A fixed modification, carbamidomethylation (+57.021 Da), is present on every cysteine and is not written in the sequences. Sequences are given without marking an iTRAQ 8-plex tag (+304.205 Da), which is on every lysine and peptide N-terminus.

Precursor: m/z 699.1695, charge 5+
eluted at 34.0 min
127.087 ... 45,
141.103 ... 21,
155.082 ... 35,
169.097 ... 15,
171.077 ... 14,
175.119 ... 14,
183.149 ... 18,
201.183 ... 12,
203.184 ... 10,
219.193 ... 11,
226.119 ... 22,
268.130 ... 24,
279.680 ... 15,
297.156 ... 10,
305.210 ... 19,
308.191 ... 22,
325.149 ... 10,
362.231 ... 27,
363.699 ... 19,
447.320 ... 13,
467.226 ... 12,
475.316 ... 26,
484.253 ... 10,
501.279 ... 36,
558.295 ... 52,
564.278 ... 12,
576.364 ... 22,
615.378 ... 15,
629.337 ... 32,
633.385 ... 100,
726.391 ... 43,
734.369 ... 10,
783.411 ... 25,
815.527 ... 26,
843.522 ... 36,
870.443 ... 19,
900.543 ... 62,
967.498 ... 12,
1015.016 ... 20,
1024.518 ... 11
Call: GLTGPIGPP[Oxidation]GPAGAP[Oxidation]GDKGETGPSGPAGPTGAR
Conf.: 60%
Observed mass: 3490.811 Da
Explained peaks:
ion	m/z
b4	633.385
b7	900.543
y6	558.295
internal-GP-CO	127.087
y8	726.391
y5	501.279
b6	843.522
internal-GP	155.082
y7	629.337
b1	362.231
b2	475.316
a6	815.527
y9	783.411
internal-GPP[Oxidation]	268.130
internal-GPA	226.119
b3	576.364
internal-PA-CO	141.103
y19++	1015.016
y8++	363.699
y10	870.443
b4-H2O	615.378
internal-PA	169.097
y1	175.119
internal-P[Oxidation]G	171.077
a2	447.320
y11	967.498
internal-P[Oxidation]GPAGA	467.226
y12	1024.518
internal-PAGA	297.156
internal-GPP[Oxidation]G	325.149
y11++	484.253

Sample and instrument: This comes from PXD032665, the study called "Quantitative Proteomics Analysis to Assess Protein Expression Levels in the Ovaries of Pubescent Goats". This one is from Capra hircus. Recorded for this sample: strain: Anhui white goat; material: ovary; itraq mix: prepubertal and pubertal ovaries. The protease used was trypsin. Spectra were acquired on Q Exactive HF.